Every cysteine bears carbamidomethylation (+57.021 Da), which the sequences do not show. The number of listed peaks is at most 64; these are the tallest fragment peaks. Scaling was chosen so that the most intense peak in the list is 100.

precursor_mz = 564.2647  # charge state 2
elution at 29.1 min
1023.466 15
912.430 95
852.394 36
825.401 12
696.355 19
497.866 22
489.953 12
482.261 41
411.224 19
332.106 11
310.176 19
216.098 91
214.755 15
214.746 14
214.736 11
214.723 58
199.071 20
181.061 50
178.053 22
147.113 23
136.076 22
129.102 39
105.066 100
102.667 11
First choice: SQSEDVATYK
Confidence: 99%
Elemental formula: C47H74N12O20; Precursor error: +0.5 ppm; Explained intensity: 55%; Bond coverage: 7 of 9; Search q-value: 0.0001; Protein: Histone acetyltransferase KAT2A (Kat2a, Q9JHD2); Species: Mus musculus; Observed mass: 1126.515 Da
Labelled peaks: 912.430 -> y(8) | 216.098 -> b(2) | 482.261 -> y(4) | 129.102 -> y(1)-H2O | 147.113 -> y(1) | 136.076 -> imm(Y) | 199.071 -> b(2)-NH3 | 411.224 -> y(3) | 310.176 -> y(2) | 696.355 -> y(6) | 1023.466 -> y(9)-NH3 | 825.401 -> y(7) | 332.106 -> internal SED

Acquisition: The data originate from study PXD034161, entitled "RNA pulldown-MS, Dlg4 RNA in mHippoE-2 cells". The sample material stems from Mus musculus. Protease: trypsin. The peptides were measured on Q Exactive HF.